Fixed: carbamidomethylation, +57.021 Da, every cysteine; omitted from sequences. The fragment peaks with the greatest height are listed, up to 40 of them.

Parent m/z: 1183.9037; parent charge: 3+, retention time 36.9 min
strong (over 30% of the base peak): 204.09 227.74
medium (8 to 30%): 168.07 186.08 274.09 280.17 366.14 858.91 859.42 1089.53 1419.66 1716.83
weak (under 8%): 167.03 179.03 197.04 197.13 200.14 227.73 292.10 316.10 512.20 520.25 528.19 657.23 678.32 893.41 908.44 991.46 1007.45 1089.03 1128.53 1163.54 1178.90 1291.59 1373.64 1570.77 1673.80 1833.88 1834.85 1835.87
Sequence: NIPGFNNSGNISSAPVTYPSIGAQGVNNTASGSNSR
P(correct): 90%
Close rivals: none
Modified residues: none; Matched intensity: 23%; Bonds covered: 10 of 35; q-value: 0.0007
Assignments: a2 at 200.14 | y5 at 520.25 | y7 at 678.32 | y18++ at 858.91 | y18++ 13C at 859.42 | y9 at 893.41 | y10 at 1007.45 | y22++ at 1089.03 | y22++ 13C at 1089.53 | b11 at 1128.53 | y12 at 1163.54 | y13 at 1291.59 | b14 at 1373.64 | y15 at 1419.66 | y18 at 1716.83 | b18 at 1833.88

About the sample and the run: The digest was prepared with trypsin. The fragments were produced by HCD.